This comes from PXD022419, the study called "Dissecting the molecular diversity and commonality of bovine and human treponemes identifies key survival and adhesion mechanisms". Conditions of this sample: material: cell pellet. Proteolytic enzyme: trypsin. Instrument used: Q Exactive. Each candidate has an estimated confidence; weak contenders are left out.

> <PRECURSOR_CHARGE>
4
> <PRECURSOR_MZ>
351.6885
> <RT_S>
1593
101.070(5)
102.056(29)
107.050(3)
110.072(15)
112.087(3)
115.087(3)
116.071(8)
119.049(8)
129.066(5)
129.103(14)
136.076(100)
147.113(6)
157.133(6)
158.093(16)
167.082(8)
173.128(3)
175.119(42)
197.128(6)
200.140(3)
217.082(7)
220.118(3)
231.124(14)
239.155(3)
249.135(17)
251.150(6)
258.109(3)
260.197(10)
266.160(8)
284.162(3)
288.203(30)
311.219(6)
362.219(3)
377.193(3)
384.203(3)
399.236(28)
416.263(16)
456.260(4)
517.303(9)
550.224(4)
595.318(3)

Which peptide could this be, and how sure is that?
KHISEYETQIR
Confidence: 0.99

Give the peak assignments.
m/z 101.07: Imm-Q
m/z 102.06: Imm-E
m/z 110.07: Imm-H
m/z 112.09: Imm-R-NH3
m/z 136.08: Imm-Y
m/z 158.09: y1-NH3+
m/z 175.12: y1+
m/z 217.08: internal SE
m/z 249.14: b2-NH3+
m/z 251.15: internal HI
m/z 266.16: b2+
m/z 288.20: y2+
m/z 362.22: b3-NH3+
m/z 399.24: y3-NH3+
m/z 416.26: y3+
m/z 517.30: y4+
m/z 595.32: b5+

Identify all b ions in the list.
b2 and b5.

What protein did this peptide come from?
ABC transporter substrate-binding protein PnrA-like domain-containing protein (HMPREF9195_01189, A0AA87NRV4, Treponema medium), residues 323 to 333.